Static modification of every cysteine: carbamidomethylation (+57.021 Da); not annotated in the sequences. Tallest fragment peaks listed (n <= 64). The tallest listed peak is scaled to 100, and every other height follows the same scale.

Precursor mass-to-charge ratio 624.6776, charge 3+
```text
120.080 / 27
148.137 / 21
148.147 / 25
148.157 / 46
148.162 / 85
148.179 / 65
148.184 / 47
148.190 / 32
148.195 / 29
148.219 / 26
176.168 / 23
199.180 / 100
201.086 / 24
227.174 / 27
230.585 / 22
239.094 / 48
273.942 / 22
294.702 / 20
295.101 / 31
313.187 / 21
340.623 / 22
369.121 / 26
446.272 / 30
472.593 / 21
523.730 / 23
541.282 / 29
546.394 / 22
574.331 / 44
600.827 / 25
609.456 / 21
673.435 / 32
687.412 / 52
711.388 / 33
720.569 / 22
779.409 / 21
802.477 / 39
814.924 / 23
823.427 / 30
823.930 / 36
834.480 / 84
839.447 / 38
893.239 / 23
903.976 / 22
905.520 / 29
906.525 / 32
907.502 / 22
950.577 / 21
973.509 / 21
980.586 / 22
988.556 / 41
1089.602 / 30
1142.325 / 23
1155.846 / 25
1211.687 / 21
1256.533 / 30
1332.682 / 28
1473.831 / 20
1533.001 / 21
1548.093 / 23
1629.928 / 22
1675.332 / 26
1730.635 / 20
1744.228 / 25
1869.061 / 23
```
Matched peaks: 120.08 imm F | 446.27 y4 | 541.28 b4 | 574.33 y5 | 600.83 y11-18(2+) | 687.41 y6 | 711.39 b6 | 834.48 y7 | 839.45 b7 | 905.52 y8 | 906.53 y8 iso1
Suggested sequence: QRQQLGQQAFLQAVTR
Estimated confidence: 0.99
Calculated monoisotopic mass: 1871.0126 Da; Error: -0.9 ppm; Explained intensity: 21%; Observed mass: 1871.011 Da

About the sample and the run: Enzyme used for proteolysis: trypsin. MS used: Orbitrap Fusion.